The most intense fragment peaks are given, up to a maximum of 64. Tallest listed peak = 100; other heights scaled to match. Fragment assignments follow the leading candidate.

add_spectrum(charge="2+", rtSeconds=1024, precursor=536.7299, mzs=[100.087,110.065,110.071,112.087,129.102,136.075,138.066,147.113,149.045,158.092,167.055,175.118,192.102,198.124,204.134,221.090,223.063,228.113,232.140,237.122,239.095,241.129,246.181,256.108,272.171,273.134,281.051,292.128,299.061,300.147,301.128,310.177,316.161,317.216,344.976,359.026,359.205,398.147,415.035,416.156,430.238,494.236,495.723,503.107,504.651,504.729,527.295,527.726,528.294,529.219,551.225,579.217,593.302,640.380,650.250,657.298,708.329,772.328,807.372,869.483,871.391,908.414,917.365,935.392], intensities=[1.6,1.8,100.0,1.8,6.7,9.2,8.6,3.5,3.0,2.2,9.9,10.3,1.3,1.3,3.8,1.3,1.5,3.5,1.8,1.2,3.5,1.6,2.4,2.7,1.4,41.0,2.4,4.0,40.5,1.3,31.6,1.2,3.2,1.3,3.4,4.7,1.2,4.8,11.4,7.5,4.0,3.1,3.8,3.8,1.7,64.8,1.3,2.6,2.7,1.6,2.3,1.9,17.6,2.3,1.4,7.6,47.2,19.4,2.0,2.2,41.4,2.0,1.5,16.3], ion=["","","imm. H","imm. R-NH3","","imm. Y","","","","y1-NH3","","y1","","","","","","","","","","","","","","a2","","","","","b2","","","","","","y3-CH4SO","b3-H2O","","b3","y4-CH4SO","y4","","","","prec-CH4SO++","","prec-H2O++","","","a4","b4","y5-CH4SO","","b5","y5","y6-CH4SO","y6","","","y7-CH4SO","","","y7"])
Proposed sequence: HYDYATM(ox)R (very high)
Share of listed intensity explained: 73% | Bond coverage: 6 of 7 | Source protein: Serine hydroxymethyltransferase (AXG93_3384s1220, A0A176WEH5) | Precursor neutral mass: 1071.445 Da | Stretches of unproven order: T6-M7

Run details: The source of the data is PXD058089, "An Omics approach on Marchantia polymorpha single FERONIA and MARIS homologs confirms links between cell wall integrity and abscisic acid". The sample comes from Marchantia polymorpha. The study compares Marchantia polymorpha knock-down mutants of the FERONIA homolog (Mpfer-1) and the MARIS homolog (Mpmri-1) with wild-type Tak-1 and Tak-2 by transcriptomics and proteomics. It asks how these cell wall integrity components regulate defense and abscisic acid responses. Recorded for this sample: run type: fraction series; material: thallus with rhizoids; pooled conditions: Tak-1, Tak-2, Mpfer-1, Mpmri-1; extract: strong cation exchange fractionation; fraction: SCX fraction 8. Digestion: trypsin. Mass spectrometer Q Exactive Plus, fragmentation HCD.